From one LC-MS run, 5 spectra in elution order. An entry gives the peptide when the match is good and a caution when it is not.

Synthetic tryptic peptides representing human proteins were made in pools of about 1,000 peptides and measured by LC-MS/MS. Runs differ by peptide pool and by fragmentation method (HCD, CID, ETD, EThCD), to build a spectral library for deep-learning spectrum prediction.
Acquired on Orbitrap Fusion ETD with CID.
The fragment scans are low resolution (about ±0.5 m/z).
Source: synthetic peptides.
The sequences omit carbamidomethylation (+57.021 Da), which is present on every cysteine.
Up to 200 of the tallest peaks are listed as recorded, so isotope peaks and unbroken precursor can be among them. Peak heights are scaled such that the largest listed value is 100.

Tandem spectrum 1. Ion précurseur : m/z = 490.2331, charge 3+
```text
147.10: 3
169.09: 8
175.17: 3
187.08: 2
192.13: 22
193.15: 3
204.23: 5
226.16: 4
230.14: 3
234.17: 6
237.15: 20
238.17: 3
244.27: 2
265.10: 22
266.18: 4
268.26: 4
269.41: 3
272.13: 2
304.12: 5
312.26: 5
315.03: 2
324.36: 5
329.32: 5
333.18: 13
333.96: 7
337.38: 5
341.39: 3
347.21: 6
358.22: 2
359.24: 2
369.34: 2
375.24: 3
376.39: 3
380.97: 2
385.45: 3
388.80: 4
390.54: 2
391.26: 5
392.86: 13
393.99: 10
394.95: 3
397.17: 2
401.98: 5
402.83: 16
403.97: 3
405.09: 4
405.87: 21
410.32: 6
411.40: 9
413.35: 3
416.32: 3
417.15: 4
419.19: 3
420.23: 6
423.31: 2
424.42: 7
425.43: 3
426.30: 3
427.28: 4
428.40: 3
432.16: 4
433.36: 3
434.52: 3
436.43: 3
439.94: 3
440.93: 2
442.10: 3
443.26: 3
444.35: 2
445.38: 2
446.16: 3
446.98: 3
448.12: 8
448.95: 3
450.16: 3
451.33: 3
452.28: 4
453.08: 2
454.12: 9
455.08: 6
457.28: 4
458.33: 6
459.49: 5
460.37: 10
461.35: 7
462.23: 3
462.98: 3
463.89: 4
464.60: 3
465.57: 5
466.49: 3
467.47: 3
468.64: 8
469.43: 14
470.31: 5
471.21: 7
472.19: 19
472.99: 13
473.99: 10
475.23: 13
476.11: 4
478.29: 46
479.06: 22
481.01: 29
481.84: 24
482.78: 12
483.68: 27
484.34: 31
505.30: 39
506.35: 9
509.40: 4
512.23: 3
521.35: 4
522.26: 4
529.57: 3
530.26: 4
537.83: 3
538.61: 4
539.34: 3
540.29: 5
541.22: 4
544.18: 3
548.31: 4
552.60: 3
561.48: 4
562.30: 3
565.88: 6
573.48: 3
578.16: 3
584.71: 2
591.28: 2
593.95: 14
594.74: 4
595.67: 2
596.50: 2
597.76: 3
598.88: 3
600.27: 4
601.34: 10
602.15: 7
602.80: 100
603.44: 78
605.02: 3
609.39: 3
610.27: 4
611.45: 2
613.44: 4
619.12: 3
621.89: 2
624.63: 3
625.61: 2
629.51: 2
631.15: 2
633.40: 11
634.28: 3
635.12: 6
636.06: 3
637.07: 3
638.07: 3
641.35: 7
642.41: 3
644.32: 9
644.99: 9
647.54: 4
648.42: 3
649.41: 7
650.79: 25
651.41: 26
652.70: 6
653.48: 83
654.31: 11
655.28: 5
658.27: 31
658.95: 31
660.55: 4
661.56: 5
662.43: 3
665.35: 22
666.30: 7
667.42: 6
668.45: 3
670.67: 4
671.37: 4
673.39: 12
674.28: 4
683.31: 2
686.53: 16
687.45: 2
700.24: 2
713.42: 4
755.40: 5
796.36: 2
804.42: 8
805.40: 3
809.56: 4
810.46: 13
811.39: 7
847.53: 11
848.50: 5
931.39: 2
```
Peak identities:
147.10  y1
234.17  y2
347.21  y3
505.30  y5
665.35  y6
333.18  y6(2+)
602.80  y11(2+)
653.48  y12(2+)
265.10  b2
804.42  b7
402.83  b7(2+)
601.34  b5-17
237.15  a2
484.34  p-18(3+)
506.35  y5 isotope
666.30  y6 isotope
805.40  b7 isotope
Candidates, best first:
1) YTKQD(-18.01)GECGTLSK - 0.60
2) YTKQDGE(-18.01)CGTLSK - 0.25
Same sequence; the site is what is uncertain.

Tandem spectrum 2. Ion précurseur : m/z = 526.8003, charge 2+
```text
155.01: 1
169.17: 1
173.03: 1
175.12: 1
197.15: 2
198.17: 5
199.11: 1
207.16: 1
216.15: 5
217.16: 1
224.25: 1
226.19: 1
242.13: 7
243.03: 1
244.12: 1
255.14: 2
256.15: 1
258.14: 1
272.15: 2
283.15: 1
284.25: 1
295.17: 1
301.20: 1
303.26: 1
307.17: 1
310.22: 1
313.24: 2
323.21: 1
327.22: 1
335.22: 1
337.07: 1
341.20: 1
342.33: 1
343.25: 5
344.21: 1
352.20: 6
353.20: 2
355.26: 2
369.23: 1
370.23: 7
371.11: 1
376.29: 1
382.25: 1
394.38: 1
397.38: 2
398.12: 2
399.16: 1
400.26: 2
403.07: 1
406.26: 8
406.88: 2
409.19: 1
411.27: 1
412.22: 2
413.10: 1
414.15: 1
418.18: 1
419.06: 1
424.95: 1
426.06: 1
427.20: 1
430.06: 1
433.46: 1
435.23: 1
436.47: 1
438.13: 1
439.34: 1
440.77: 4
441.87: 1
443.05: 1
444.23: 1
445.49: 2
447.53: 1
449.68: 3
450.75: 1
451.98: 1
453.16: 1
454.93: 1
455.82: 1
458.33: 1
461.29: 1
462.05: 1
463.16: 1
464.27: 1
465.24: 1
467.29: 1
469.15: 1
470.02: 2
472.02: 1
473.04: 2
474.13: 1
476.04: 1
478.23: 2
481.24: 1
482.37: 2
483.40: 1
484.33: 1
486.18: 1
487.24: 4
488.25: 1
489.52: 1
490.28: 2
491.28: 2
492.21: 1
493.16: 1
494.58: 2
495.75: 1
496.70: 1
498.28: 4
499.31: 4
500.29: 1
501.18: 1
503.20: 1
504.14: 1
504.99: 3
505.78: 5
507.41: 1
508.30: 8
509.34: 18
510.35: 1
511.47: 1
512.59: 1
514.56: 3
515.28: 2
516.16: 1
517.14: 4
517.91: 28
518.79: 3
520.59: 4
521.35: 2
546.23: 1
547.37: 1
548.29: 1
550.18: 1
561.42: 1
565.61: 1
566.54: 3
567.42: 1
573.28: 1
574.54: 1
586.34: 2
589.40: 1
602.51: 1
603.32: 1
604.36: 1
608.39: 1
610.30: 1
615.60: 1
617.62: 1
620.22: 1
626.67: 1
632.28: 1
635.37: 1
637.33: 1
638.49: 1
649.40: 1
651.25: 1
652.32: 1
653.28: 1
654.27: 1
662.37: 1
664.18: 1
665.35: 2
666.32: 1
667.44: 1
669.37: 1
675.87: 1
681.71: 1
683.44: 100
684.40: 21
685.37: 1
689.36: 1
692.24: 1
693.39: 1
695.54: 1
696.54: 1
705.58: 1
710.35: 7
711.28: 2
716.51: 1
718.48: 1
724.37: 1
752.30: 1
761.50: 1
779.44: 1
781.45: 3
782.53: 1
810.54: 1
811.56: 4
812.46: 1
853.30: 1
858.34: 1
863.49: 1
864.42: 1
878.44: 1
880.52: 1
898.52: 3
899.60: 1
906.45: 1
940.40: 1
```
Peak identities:
272.15  y2
487.24  y4
586.34  y5
683.44  y6
811.56  y7
406.26  y7(2+)
898.52  y8
498.28  y9(2+)
242.13  b3
370.23  b4
781.45  b8
255.14  y2-17
352.20  b4-18
517.91  p-18(2+)
353.20  b4-18 isotope
371.11  b4 isotope
488.25  y4 isotope
684.40  y6 isotope
782.53  b8 isotope
812.46  y7 isotope
899.60  y8 isotope
Candidates, best first:
1) GPSKPVSQPR - 0.99
Bonds covered: 7 of 9 | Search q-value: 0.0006 | Order not shown by the fragments: S7-Q8, P9-R10

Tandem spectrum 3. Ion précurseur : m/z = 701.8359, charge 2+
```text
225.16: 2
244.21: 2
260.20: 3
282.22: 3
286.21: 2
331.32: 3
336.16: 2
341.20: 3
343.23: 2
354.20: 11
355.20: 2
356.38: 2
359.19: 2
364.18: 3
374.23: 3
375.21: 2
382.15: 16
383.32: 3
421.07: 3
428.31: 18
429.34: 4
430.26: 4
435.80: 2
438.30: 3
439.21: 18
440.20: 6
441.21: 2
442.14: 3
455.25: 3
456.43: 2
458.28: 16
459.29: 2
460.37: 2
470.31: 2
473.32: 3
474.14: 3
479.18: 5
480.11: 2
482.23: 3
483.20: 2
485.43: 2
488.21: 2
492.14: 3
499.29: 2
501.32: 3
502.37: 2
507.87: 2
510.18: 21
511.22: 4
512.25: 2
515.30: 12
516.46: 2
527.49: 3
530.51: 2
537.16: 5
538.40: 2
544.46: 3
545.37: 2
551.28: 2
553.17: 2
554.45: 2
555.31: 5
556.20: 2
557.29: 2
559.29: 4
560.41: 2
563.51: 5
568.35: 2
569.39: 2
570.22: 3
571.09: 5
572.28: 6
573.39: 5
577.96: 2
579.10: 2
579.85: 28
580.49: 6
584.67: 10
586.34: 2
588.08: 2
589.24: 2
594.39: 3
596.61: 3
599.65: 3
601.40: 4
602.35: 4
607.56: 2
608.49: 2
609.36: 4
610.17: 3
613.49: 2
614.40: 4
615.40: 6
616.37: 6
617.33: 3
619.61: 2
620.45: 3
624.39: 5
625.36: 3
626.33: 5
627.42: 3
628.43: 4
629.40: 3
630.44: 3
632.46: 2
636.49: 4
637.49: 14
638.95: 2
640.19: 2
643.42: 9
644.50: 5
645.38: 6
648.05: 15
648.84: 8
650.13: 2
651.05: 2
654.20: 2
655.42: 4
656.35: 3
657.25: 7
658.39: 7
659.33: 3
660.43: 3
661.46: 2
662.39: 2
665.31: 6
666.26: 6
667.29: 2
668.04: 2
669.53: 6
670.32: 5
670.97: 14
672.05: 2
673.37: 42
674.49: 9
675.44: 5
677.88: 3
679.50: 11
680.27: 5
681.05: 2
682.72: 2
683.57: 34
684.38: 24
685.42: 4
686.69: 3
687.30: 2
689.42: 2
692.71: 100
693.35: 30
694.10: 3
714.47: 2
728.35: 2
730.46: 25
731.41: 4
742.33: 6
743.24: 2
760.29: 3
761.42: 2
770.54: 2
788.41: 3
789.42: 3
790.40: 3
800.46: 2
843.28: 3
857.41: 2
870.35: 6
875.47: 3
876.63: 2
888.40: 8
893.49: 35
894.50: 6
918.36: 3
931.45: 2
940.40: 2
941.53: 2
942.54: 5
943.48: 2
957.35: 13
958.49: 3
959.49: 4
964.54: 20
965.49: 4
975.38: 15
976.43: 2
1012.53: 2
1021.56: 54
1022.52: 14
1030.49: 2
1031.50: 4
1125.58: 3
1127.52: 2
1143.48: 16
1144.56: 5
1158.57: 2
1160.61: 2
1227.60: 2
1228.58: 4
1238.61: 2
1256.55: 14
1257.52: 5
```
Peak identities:
260.20  y2
331.32  y3
428.31  y4
515.30  y5
643.42  y6
730.46  y7
893.49  y8
964.54  y9
1021.56  y10
579.85  y11(2+)
637.49  y12(2+)
382.15  b3
439.21  b4
510.18  b5
673.37  b6
760.29  b7
888.40  b8
975.38  b9
1143.48  b11
1256.55  b12
875.47  y8-18
364.18  b3-18
742.33  b7-18
870.35  b8-18
957.35  b9-18
354.20  a3
482.23  a5
692.71  p-18(2+)
383.32  b3 isotope
429.34  y4 isotope
440.20  b4 isotope
511.22  b5 isotope
516.46  y5 isotope
674.49  b6 isotope
731.41  y7 isotope
743.24  b7-18 isotope
761.42  b7 isotope
894.50  y8 isotope
958.49  b9-18 isotope
965.49  y9 isotope
976.43  b9 isotope
1022.52  y10 isotope
1144.56  b11 isotope
1257.52  b12 isotope
Candidates, best first:
1) (+42.01)-SDHGAYSQSPAIK - 0.85
Bonds covered: 12 of 12 | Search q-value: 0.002 | Order not shown by the fragments: none

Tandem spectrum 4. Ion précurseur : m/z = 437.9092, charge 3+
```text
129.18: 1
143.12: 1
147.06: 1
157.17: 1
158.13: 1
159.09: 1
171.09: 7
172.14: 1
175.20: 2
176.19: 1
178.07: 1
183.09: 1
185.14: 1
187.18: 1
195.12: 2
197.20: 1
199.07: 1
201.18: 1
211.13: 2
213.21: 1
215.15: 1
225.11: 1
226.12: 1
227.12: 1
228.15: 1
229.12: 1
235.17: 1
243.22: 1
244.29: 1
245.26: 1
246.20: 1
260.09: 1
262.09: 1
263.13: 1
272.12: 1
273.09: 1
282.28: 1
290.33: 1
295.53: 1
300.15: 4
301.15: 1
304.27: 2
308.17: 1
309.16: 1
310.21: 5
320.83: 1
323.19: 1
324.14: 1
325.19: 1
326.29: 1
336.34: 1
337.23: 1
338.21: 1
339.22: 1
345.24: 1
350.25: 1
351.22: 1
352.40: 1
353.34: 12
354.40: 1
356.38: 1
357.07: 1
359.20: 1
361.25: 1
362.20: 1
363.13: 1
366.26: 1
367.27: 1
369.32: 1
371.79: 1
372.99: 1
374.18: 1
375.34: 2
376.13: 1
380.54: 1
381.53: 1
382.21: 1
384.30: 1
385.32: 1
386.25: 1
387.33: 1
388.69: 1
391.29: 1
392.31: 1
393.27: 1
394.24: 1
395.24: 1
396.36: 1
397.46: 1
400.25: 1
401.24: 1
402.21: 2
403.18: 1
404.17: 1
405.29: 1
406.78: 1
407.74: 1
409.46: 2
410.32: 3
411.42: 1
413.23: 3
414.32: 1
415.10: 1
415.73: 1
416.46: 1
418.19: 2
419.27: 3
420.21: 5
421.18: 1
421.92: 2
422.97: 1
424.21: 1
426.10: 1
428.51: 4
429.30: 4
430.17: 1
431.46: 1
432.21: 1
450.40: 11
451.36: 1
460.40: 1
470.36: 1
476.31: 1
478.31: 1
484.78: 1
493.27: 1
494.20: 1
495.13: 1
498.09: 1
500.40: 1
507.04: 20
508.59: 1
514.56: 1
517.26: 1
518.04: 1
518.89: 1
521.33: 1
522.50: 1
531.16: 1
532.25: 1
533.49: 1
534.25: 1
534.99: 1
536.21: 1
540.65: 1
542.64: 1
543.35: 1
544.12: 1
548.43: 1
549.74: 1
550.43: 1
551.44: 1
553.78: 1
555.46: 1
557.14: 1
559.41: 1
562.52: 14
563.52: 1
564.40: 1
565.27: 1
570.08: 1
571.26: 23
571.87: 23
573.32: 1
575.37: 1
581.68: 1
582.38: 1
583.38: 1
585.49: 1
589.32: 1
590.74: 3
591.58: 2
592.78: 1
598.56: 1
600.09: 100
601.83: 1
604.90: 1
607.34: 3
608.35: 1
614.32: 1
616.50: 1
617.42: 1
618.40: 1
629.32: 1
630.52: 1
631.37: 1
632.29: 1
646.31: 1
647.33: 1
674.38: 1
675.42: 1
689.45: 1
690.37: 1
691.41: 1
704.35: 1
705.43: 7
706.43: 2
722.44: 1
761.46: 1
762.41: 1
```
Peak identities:
705.43  y6
353.34  y6(2+)
450.40  y8(2+)
507.04  y9(2+)
300.15  b3
607.34  b6
608.35  b6 isotope
706.43  y6 isotope
Candidates, best first:
1) GELLGHPSFQVK - 0.98
Bonds covered: 3 of 11 | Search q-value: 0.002 | Order not shown by the fragments: G1-L3, G5-H6, P7-K12

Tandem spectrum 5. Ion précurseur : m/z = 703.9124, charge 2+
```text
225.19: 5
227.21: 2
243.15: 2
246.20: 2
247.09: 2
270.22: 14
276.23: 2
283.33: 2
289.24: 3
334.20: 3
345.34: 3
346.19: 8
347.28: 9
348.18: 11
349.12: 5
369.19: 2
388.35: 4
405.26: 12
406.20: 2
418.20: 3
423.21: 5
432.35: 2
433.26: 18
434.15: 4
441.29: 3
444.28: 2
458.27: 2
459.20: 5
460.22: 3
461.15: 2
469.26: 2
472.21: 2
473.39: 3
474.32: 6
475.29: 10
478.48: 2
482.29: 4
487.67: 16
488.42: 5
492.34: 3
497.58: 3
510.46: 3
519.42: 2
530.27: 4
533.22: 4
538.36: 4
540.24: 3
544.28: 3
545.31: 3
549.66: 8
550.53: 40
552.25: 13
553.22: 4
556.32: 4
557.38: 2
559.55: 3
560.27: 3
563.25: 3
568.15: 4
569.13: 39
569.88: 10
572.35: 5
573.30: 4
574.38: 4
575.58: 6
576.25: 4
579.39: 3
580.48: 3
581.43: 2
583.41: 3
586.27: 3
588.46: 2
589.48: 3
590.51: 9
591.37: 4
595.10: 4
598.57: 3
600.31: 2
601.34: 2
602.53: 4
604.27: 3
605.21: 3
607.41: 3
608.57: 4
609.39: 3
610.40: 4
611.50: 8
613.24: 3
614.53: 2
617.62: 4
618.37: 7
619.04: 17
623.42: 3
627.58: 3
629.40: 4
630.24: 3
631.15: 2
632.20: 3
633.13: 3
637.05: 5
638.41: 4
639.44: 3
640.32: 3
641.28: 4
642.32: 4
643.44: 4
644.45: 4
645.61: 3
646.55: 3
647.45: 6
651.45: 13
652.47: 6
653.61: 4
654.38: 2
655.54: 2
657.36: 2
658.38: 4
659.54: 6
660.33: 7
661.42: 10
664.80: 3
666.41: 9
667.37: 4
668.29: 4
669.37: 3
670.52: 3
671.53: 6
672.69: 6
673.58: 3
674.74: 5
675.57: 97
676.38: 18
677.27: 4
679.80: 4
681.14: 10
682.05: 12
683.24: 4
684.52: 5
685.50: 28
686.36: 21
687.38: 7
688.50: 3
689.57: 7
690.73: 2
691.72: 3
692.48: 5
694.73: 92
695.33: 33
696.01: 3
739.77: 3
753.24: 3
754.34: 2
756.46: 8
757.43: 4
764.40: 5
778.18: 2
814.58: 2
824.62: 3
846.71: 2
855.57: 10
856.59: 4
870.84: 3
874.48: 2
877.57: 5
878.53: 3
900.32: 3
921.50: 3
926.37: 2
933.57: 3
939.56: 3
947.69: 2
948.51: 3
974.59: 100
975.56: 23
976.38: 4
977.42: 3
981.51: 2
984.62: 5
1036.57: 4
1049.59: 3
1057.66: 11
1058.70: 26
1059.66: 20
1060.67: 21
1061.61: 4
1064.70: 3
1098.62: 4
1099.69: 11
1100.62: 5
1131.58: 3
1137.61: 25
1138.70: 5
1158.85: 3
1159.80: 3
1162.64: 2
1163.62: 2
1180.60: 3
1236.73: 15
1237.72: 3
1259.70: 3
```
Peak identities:
276.23  y2
423.21  y3
552.25  y4
651.45  y5
877.57  y7
974.59  y8
1137.61  y9
569.13  y9(2+)
1236.73  y10
619.04  y10(2+)
270.22  b3
433.26  b4
643.44  b6
756.46  b7
855.57  b8
984.62  b9
405.26  a4 or y3-18
694.73  p-18(2+)
434.15  b4 isotope
553.22  y4 isotope
652.47  y5 isotope
757.43  b7 isotope
856.59  b8 isotope
878.53  y7 isotope
975.56  y8 isotope
1138.70  y9 isotope
1237.72  y10 isotope
Candidates, best first:
1) AVVYPILVEFTR - 0.99
Bonds covered: 9 of 11 | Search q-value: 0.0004 | Order not shown by the fragments: A1-V2, T11-R12